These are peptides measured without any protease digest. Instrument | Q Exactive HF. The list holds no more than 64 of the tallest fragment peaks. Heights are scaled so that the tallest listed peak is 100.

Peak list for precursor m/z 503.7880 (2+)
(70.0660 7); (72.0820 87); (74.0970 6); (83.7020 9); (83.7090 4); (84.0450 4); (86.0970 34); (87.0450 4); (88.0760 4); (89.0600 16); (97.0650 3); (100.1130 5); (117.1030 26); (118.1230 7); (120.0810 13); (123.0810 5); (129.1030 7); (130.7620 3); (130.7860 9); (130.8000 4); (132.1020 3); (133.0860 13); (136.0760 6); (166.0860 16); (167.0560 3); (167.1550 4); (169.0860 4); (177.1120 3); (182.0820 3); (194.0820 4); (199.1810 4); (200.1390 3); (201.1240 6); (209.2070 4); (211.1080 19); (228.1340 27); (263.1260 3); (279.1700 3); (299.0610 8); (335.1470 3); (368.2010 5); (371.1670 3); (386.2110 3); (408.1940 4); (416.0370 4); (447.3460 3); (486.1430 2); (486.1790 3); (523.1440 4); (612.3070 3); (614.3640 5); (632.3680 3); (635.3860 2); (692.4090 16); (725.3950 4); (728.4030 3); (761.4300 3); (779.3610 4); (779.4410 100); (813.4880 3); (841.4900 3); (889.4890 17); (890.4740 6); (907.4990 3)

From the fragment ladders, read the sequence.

The precursor at m/z 503.7880, charge 2+, has a neutral mass of 1005.561 Da.

y series | from C-terminus | start H2O + H+ (19.018):
y1 166.0860: +147.0682 = F
y2 279.1700: +113.0840 = L/I
y(n) 635.3860: +356.2160 = an unread stretch
y(n) 692.4090: +57.0230 = G
y(n) 779.4410: +87.0320 = S
y(n) 907.4990: +128.0580 = Q
Spacing between the final y ion and MH+: 99.07 = V

b series from the N-terminal end, starting value H+ (1.007):
b2 228.1340: +227.1267 = tentatively A + R, or L/I + N, or Q + V, order unknown
b(n) 728.4030: +500.2690 = an unread stretch
b(n) 841.4900: +113.0870 = L/I
From the end of the b ladder to the whole peptide (MH+, less water): 147.07 = F

Putting the steps together: VQSG<356.2160>LF. This is not a full sequence. Mass does not tell L from I, so L stands for either.

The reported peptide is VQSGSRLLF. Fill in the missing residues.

356.2160 Da is SRL, whose residues add up to 356.217.
The peptide's calculated mass is 1005.561 Da.

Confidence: 0.99
Peak assignments: immonium V at 72.0820; immonium Q-NH3 at 84.0450; immonium L/I at 86.0970; immonium F at 120.0810; y1 at 166.0860; a2 at 200.1390; b2-NH3 at 211.1080; b2 at 228.1340; y2 at 279.1700; y5 at 635.3860; y6 at 692.4090; b7 at 728.4030; y7-H2O at 761.4300; y7 at 779.4410; a8 at 813.4880; b8 at 841.4900; y8-H2O at 889.4890; y8-NH3 at 890.4740; y8 at 907.4990